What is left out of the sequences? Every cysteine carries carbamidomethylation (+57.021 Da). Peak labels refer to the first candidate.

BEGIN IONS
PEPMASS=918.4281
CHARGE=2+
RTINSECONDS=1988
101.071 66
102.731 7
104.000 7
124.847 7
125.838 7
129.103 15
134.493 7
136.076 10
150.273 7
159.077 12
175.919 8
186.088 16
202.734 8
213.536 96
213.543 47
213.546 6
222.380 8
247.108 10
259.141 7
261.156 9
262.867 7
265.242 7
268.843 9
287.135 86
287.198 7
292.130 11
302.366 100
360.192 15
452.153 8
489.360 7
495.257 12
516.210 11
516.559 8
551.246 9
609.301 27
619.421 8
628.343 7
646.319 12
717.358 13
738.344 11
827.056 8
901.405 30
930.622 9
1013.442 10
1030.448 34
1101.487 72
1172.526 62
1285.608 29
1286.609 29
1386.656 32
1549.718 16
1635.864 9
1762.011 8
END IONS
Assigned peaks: 261.156 y2 | 495.257 y4 | 609.301 y5 | 738.344 y6 | 901.405 y7 | 1030.448 y8 | 1101.487 y9 | 1172.526 y10 | 1285.608 y11 | 1386.656 y12 | 1549.718 y13 | 159.077 b2 | 287.135 b3 | 551.246 b5 | 129.103 y1-H2O | 646.319 b6-H2O | 717.358 b7-H2O | 259.141 a3 | 186.088 internal GQ | 292.130 internal QY | 101.071 imm. Q | 136.076 imm. Y | 1286.609 y11 13C
Top hit: TGQYTLAAEYENSFNK
Reliability: confident
Molecular formula: C81H118N20O29
Order taken from the database: T1-G2, S13-F14, N15-K16

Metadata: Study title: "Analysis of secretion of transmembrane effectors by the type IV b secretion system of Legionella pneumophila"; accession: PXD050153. The specimen is from Legionella pneumophila. Cleaved with trypsin. Peptides were fragmented with HCD and the spectra were recorded on Q Exactive.